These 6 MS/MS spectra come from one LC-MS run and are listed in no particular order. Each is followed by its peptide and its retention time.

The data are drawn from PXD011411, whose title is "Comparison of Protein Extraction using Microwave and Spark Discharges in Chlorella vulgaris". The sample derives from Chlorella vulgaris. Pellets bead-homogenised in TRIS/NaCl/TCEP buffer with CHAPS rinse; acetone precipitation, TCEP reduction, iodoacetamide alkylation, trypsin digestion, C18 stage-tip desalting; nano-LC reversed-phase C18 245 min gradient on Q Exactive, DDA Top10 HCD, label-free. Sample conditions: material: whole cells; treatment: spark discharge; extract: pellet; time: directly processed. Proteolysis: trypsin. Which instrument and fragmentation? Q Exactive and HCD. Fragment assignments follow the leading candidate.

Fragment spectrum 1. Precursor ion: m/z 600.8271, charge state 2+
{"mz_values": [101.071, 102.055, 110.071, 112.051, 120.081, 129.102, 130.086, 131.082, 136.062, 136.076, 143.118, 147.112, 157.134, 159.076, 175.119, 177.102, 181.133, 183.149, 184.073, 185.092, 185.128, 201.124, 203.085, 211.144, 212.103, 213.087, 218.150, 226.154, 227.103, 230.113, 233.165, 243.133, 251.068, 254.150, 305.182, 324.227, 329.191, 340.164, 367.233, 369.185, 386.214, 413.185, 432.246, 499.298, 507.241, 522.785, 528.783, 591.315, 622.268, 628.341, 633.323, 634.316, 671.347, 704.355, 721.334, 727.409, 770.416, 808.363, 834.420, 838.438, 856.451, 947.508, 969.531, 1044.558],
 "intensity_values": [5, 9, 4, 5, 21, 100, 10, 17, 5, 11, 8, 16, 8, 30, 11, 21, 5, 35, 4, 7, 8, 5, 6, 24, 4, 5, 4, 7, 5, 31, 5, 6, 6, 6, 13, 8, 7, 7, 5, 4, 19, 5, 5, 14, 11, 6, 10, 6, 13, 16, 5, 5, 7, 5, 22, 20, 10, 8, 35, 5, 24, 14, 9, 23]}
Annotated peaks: 129.102 -> a1 | 130.086 -> y1-NH3 | 147.112 -> y1 | 226.154 -> a2 | 254.150 -> b2 | 305.182 -> y3 | 324.227 -> PIL internal | 367.233 -> b3 | 507.241 -> y5 | 522.785 -> y10++ | 622.268 -> y6 | 721.334 -> y7 | 834.420 -> y8 | 947.508 -> y9 | 1044.558 -> y10
Top candidate: [Carbamidomethyl]-VPILVDSDGTK (good, 85%); alternatively another sequence or form (speculative, 15%)
Eluted at 68.9 min

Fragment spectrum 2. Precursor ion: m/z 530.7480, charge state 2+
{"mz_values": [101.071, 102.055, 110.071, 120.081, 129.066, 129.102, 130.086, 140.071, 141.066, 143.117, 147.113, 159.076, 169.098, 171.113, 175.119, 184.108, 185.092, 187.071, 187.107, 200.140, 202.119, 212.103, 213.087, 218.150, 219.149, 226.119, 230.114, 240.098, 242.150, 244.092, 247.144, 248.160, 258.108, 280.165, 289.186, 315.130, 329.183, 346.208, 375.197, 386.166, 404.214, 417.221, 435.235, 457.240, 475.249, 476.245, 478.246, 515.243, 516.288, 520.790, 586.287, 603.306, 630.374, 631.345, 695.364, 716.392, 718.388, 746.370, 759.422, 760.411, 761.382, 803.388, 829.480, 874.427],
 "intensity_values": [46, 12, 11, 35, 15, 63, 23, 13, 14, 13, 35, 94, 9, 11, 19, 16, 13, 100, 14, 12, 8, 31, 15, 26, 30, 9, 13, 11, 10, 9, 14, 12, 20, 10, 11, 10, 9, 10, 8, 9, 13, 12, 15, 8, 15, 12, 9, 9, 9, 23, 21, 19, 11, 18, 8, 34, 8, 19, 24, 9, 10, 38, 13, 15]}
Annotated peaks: 101.071 -> imm Q | 129.102 -> y1-H2O | 130.086 -> y1-NH3 | 147.113 -> y1 | 159.076 -> a2 | 187.071 -> b2 | 200.140 -> y2-H2O | 218.150 -> y2 | 230.114 -> a3 | 240.098 -> b3-H2O | 244.092 -> AGN[Deamidated] internal | 258.108 -> b3 | 289.186 -> y3 | 315.130 -> b4 | 386.166 -> QDAA internal | 404.214 -> y4 | 515.243 -> y5-NH3 | 631.345 -> y6 | 746.370 -> y7 | 803.388 -> y8 | 874.427 -> y9
Top candidate: DAAGN[Deamidated]VQDAAK (good, 95%)
Eluted at 28.7 min

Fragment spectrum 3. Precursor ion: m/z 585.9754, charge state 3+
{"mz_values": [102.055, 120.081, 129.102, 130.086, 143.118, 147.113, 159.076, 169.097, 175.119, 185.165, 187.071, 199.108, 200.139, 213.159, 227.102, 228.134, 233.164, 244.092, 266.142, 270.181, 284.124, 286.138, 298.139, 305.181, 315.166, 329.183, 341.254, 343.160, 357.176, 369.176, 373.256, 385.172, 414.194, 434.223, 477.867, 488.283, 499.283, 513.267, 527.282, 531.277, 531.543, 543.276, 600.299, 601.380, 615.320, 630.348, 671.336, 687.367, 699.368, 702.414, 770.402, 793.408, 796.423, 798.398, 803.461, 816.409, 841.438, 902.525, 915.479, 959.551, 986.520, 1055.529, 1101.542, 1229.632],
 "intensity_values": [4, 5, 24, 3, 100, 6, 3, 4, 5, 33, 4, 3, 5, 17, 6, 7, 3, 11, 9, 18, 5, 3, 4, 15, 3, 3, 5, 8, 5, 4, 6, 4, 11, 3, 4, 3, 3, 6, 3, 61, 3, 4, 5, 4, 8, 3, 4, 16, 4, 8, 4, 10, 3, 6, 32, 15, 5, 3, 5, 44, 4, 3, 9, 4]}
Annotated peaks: 102.055 -> imm E | 129.102 -> y1-H2O | 130.086 -> y1-NH3 | 143.118 -> a1 | 147.113 -> y1 | 159.076 -> GT internal | 187.071 -> DA internal | 199.108 -> PE-CO internal | 200.139 -> a2 | 227.102 -> PE internal | 228.134 -> b2 | 244.092 -> GDA internal | 266.142 -> y5++ | 284.124 -> PEG internal | 286.138 -> DAV internal | 305.181 -> y3 | 315.166 -> a3 | 343.160 -> b3 | 357.176 -> GDAI internal | 385.172 -> PEGT internal | 414.194 -> b4 | 434.223 -> y4 | 499.283 -> a5 | 513.267 -> y5-H2O | 527.282 -> b5 | 531.277 -> y5 | 615.320 -> y12++ | 630.348 -> y6 | 687.367 -> y7 | 770.402 -> b7 | 793.408 -> y16++ | 798.398 -> y8-H2O | 816.409 -> y8 | 841.438 -> b8 | 915.479 -> y9 | 986.520 -> y10 | 1101.542 -> y11 | 1229.632 -> y12
Top candidate: [Carbamidomethyl]-IGDAIKDAVEGVPEGTK (good, 85%); alternatively another sequence or form (speculative, 15%)
Eluted at 90.1 min

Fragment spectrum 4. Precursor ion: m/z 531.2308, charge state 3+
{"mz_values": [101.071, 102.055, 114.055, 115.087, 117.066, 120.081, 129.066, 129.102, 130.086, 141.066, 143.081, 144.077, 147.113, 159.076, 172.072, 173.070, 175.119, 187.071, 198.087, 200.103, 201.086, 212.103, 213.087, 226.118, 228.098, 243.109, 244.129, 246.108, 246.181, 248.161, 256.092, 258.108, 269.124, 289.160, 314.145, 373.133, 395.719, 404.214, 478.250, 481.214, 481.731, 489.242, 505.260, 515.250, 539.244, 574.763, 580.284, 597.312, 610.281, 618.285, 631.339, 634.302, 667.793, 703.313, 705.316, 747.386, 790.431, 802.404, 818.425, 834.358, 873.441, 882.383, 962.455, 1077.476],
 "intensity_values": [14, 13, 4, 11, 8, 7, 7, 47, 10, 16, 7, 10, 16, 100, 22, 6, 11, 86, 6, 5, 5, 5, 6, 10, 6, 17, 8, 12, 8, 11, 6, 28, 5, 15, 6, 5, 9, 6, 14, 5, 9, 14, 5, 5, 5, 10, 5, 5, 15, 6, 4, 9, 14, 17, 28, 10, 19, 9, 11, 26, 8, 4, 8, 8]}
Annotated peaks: 102.055 -> imm E | 115.087 -> AA-CO internal | 143.081 -> AA internal | 159.076 -> a2 | 175.119 -> y1 | 187.071 -> b2 | 201.086 -> EA internal | 244.129 -> DK internal | 258.108 -> b3 | 289.160 -> y2 | 373.133 -> b4 | 481.731 -> y8++ | 489.242 -> y4 | 539.244 -> y9++ | 574.763 -> y10++ | 610.281 -> y11++ | 618.285 -> y5 | 667.793 -> y12++ | 703.313 -> y13++ | 705.316 -> y6 | 834.358 -> y7 | 962.455 -> y8 | 1077.476 -> y9
Top candidate: DAADAADKESEAENR (firm, 99%)
Eluted at 22.8 min

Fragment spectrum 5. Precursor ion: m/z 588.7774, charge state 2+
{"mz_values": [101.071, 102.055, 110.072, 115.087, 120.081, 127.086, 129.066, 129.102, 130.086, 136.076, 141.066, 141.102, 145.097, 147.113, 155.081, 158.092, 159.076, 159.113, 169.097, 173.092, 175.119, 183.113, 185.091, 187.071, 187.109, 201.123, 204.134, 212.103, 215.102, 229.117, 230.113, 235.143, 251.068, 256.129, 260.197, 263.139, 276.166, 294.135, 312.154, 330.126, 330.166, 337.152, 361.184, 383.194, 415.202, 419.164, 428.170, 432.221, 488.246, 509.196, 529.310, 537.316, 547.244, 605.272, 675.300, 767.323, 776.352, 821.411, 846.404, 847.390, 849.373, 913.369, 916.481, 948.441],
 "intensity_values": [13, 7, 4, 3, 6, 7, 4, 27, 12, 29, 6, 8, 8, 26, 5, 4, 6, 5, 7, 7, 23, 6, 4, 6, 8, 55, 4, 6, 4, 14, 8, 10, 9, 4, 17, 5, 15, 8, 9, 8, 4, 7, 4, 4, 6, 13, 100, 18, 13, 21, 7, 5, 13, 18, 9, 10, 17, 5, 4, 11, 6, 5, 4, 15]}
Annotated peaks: 101.071 -> imm Q | 158.092 -> y1-NH3 | 175.119 -> y1 | 201.123 -> a2 | 229.117 -> b2 | 312.154 -> b3-H2O | 330.166 -> b3 | 361.184 -> y3 | 383.194 -> b4-H2O | 432.221 -> y4 | 547.244 -> y5 | 675.300 -> y6 | 776.352 -> y7 | 847.390 -> y8 | 948.441 -> y9
Top candidate: DITATQN[Deamidated]AADR (firm, 98%)
Eluted at 35.0 min

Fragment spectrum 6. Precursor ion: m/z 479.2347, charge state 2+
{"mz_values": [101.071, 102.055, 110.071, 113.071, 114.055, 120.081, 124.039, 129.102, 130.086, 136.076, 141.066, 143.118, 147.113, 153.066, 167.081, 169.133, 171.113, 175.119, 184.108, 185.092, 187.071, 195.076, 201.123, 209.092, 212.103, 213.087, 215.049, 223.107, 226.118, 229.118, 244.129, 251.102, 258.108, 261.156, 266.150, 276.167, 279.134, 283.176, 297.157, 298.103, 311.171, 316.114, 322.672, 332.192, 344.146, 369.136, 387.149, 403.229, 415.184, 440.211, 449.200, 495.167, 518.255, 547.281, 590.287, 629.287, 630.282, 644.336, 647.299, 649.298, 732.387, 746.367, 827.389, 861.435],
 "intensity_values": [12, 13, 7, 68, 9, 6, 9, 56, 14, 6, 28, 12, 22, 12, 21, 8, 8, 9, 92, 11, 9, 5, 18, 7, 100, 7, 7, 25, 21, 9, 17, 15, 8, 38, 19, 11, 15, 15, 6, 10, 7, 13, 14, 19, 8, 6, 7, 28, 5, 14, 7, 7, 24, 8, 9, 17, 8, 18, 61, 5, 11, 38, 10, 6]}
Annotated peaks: 102.055 -> imm E | 113.071 -> a1 | 129.102 -> y1-H2O | 130.086 -> y1-NH3 | 141.066 -> b1 | 143.118 -> AV-CO internal | 147.113 -> y1 | 171.113 -> AV internal | 184.108 -> a2 | 187.071 -> DA internal | 195.076 -> b2-NH3 | 201.123 -> VE-CO internal | 212.103 -> b2 | 229.118 -> VE internal | 244.129 -> y2-NH3 | 258.108 -> DAA internal | 261.156 -> y2 | 283.176 -> a3 | 298.103 -> EDA-H2O internal | 311.171 -> b3 | 316.114 -> EDA internal | 332.192 -> y3 | 344.146 -> VED internal | 387.149 -> EDAA internal | 403.229 -> y4 | 415.184 -> AVED internal | 440.211 -> b4 | 518.255 -> y5 | 629.287 -> y6-H2O | 647.299 -> y6 | 746.367 -> y7
Top candidate: [Delta:H(2)C(2)]-NAVEDAANK (good, 90%)
Eluted at 24.1 min